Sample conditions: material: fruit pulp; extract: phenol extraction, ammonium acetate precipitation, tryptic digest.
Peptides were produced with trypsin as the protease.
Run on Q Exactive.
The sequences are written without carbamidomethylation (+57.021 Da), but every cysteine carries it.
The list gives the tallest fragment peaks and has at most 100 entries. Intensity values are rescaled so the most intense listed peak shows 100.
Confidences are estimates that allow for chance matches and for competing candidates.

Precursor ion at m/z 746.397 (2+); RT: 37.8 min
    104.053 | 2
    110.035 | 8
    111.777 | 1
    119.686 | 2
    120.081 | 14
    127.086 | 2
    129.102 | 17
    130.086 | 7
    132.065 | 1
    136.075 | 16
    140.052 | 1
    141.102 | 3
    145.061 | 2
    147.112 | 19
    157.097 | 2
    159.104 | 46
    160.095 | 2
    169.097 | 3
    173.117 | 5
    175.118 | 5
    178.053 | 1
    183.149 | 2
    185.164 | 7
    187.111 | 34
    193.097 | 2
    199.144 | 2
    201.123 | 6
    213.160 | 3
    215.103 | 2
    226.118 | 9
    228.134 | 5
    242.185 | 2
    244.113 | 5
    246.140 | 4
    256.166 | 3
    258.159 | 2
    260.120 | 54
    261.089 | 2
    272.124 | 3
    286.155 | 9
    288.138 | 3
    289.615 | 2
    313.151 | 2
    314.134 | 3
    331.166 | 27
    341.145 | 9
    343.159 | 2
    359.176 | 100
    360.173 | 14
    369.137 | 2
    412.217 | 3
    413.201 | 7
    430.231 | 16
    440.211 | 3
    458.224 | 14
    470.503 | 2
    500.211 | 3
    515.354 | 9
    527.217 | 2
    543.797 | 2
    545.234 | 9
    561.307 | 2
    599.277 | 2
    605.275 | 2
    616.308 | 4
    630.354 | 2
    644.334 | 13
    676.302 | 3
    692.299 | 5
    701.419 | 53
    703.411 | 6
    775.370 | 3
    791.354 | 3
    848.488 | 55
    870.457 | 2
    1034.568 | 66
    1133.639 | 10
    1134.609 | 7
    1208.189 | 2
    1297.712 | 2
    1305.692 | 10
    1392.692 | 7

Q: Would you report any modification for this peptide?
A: None.

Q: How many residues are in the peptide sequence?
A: It contains 14 residues.

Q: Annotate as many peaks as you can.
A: imm F at 120.08; y1-18 at 129.10; y1-17 at 130.09; int(SG) at 145.06; y1 at 147.11; int(GV) at 157.10; b2-18 at 169.10; int(VL-28) at 185.16; b2 at 187.11; int(VV) at 199.14; int(VL) at 213.16; int(DV) at 215.10; b3-18 at 226.12; y2-18 at 242.19; int(GVV) at 256.17; int(VW-28) at 258.16; int(GDV) at 272.12; int(VW) at 286.16; b4-18 at 341.15; int(GEGV) at 343.16; a5 at 430.23; b5-18 at 440.21; b5 at 458.22; y5 at 515.35; y12-18(2+) at 644.33; y7 at 701.42; y8 at 848.49; y9 at 1034.57; y10 at 1133.64; y12 at 1305.69

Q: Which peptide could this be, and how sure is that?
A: VSGDVWFGEGVVLK
Reliability: 99%

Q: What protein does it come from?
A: UTP--glucose-1-phosphate uridylyltransferase (GSMUA_243010.1, A0A8D6ZUD3, Musa acuminata), residues 447 to 460; the same sequence is also encoded elsewhere (other genes: 2).

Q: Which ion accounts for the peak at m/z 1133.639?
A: The ion observed at m/z 1133.639 is y10. It represents the last 10 residues (VWFGEGVVLK), charge 1+.

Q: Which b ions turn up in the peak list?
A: b2 and b5.